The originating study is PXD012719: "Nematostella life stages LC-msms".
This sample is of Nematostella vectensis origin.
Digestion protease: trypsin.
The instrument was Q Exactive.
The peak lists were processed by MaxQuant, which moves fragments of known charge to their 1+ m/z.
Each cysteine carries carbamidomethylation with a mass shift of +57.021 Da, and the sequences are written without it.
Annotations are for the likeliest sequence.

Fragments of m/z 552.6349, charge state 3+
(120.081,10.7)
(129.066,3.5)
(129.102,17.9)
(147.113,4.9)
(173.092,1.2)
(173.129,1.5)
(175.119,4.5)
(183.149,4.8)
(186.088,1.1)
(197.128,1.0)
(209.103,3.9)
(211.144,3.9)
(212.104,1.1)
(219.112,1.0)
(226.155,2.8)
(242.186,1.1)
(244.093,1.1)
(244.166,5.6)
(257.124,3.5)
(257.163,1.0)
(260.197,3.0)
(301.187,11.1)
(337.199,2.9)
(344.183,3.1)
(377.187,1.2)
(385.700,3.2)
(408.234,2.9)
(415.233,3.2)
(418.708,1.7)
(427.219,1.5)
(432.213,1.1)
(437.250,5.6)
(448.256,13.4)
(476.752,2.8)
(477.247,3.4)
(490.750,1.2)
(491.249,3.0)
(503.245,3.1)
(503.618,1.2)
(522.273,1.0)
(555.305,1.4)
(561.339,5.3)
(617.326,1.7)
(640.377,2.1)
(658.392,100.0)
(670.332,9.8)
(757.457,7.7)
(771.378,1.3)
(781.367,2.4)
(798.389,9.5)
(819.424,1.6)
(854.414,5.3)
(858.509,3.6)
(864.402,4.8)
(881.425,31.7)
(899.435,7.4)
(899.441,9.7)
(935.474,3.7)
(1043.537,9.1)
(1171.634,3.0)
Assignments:
147.113	y(1)+ +K
244.166	y(2)+ +P
301.187	y(3)+ +G
448.256	y(4)+ +F
561.339	y(5)+ +L
658.392	y(6)+ +P
757.457	y(7)+ +V
858.509	y(8)+ +T
337.199	b(3)+ +KAH
408.234	b(4)+ +A
555.305	b(5)+ +F
670.332	b(6)+ +D
798.389	b(7)+ +Q
899.435	b(8)+ +T
129.102	y(1)-H2O+
226.155	y(2)-H2O+
781.367	b(7)-NH3+
881.425	b(8)-H2O+
490.750	b(9)-H2O++
491.249	b(9)-NH3++
183.149	internal PL-CO
197.128	internal VP
209.103	internal AH
211.144	internal PL
219.112	internal AF
244.093	internal DQ
415.233	internal PLFG
120.081	imm(F)
Interpretation: KAHAFDQTVPLFGPK [firm, 99%]
Modified residues: none
Elemental formula: C78H118N20O20
Calculated mass: 1654.8831 Da
Error: -0.2 ppm
Intensity explained: 75%
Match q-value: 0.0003
Source protein: Uncharacterized protein (NEMVEDRAFT_v1g200105, A7RPE6)
Precursor neutral mass: 1654.883 Da